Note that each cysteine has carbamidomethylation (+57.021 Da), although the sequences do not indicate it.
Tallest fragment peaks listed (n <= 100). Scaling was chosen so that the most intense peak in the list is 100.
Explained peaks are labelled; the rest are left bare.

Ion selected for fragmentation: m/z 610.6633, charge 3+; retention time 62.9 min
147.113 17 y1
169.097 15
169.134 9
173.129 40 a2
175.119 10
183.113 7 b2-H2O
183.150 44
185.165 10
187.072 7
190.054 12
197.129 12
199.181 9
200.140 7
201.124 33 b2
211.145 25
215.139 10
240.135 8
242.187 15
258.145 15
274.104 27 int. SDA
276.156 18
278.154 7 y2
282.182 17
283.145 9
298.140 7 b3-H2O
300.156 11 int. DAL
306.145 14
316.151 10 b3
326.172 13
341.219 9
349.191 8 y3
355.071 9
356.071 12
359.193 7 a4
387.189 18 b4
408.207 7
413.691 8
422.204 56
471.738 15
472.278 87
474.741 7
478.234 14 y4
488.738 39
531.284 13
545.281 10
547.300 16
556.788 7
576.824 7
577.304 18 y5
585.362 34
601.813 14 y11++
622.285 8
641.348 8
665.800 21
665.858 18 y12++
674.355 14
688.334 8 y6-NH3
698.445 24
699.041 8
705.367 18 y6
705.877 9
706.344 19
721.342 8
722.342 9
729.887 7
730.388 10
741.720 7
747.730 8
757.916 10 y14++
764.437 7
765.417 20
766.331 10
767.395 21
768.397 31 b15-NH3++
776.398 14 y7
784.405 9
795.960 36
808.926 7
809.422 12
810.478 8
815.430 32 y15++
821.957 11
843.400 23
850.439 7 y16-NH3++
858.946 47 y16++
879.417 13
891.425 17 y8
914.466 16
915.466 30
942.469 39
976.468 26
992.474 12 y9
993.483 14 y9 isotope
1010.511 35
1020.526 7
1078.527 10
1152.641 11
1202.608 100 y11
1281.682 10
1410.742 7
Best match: LSDALKPLTDAQVEAMK, probability 99%
Modified residues: none | Formula: C79H136N20O27S | Bond coverage: 15 of 16 | Neutral mass: 1828.968 Da

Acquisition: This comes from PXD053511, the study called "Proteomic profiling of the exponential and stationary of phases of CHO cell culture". Sampled organism(s): Cricetulus griseus. Recorded for this sample: strain: CHO-K1GS (non-antibody producing); material: cell pellet; medium: CD FortiCHO with 4 mM L-glutamine; treatment: cycloheximide before harvest; dose: 100 µg/ml for 5 min; time: 96 h (exponential phase). The protease here was trypsin. Mass spectrometer Orbitrap Eclipse, fragmentation HCD.